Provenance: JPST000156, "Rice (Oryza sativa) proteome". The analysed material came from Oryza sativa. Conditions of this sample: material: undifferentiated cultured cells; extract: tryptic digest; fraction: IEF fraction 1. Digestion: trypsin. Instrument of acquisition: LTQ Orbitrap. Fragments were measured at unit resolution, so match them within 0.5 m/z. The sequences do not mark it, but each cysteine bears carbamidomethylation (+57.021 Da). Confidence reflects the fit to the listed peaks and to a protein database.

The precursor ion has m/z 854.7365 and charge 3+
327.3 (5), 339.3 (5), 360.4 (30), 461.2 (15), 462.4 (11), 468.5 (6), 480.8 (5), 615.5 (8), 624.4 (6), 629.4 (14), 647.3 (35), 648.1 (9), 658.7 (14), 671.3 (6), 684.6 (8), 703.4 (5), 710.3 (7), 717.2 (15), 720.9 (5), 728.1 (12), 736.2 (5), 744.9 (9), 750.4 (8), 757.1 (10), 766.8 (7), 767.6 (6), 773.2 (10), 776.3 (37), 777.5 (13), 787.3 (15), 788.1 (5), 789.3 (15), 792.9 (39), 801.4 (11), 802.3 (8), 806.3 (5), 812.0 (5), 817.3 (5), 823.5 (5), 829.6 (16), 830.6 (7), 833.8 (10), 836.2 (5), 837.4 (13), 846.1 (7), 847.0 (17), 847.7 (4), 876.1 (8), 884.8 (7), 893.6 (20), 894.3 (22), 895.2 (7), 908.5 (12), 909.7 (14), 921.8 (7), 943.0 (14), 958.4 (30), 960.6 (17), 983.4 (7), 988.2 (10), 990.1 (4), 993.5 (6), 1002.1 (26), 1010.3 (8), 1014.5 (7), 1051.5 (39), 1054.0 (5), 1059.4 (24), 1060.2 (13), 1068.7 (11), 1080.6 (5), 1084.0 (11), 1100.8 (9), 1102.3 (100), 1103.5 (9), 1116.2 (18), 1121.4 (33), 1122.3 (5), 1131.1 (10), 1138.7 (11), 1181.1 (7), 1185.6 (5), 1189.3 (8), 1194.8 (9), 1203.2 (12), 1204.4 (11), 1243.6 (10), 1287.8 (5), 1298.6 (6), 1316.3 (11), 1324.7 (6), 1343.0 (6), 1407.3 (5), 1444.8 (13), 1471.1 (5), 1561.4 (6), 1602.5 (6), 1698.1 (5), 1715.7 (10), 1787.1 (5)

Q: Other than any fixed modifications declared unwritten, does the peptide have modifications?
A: No reportable modification.

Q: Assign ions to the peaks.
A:
360.4 → y3
461.2 → y4
647.3 → y5
776.3 → y6
960.6 → y8
480.8 → y8^2
744.9 → y13^2
1068.7 → y20^2
658.7 → b13^2
1444.8 → b14
1715.7 → b17
894.3 → b18^2
958.4 → b19^2
1051.5 → b20^2
1102.3 → b21^2
1194.8 → b23^2
629.4 → y5-H2O
1014.5 → y9-NH3
1002.1 → y19-H2O^2
1116.2 → y21-H2O^2
710.3 → b7-H2O
1298.6 → b13-H2O
792.9 → b16-H2O^2
1121.4 → b22-H2O^2
787.3 → a8
777.5 → y6 13C

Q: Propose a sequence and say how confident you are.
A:
1) AIELDGESDGSELQSALAEWTGQR [99%]